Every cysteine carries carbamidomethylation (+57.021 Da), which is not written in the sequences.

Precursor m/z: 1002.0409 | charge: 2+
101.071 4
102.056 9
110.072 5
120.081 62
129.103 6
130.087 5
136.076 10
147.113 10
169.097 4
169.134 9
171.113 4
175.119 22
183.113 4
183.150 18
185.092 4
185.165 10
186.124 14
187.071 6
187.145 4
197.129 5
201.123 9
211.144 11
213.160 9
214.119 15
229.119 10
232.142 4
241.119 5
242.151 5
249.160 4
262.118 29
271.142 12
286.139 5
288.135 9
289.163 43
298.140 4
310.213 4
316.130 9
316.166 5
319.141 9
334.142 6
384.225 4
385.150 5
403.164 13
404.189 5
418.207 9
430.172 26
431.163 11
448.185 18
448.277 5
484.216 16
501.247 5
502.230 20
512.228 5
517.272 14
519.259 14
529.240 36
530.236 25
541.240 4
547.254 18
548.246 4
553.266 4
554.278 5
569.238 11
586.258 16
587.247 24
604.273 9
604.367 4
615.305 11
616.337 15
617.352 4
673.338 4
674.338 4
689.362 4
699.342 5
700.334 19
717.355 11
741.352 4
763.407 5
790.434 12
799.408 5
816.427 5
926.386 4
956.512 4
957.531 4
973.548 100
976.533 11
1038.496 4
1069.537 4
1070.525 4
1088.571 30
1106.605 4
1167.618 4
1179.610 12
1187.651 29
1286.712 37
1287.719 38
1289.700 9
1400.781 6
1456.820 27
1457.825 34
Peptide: EGFNVGIVVDPLFVLDNR
Assignment confidence: 0.99
Other candidates: none close
PTMs: none | Explained intensity: 72% | Backbone bonds with an ion: 15 of 17 | From protein: Long-chain fatty acid transport protein 5 (SLC27A5, Q9Y2P5) | Position in protein: 651-668 | Precursor neutral mass: 2002.067 Da | Stretches of unproven order: E1-G2, P11-L12
Ion assignments: 175.119 (y1) | 289.163 (y2) | 404.189 (y3) | 517.272 (y4) | 616.337 (y5) | 763.407 (y6) | 973.548 (y8) | 1088.571 (y9) | 1187.651 (y10) | 1286.712 (y11) | 1456.820 (y13) | 187.071 (b2) | 334.142 (b3) | 448.185 (b4) | 547.254 (b5) | 604.273 (b6) | 717.355 (b7) | 816.427 (b8) | 956.512 (y8-17) | 316.130 (b3-18) | 430.172 (b4-18) | 431.163 (b4-17) | 529.240 (b5-18) | 586.258 (b6-18) | 587.247 (b6-17) | 699.342 (b7-18) | 700.334 (b7-17) | 799.408 (b8-17) | 102.056 (a1) | 519.259 (a5) | 689.362 (a7) | 171.113 (internal GI) | 183.150 (internal PL-28) | 185.165 (internal IV-28) | 186.124 (internal NV-28) | 201.123 (internal LD-28) | 211.144 (internal PL) | 213.160 (internal IV) | 214.119 (internal NV) | 229.119 (internal LD) | 262.118 (internal FN) | 271.142 (internal NVG) | 319.141 (internal GFN) | 384.225 (internal NVGI) | 418.207 (internal GFNV) | 120.081 (imm(F)) | 1287.719 (y11 M+1) | 1457.825 (y13 M+1)

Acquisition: Species: Homo sapiens. Sample details: method: Q Exactive, LC-MS/MS. Proteins were proteolysed with trypsin. How were the ions fragmented? By HCD.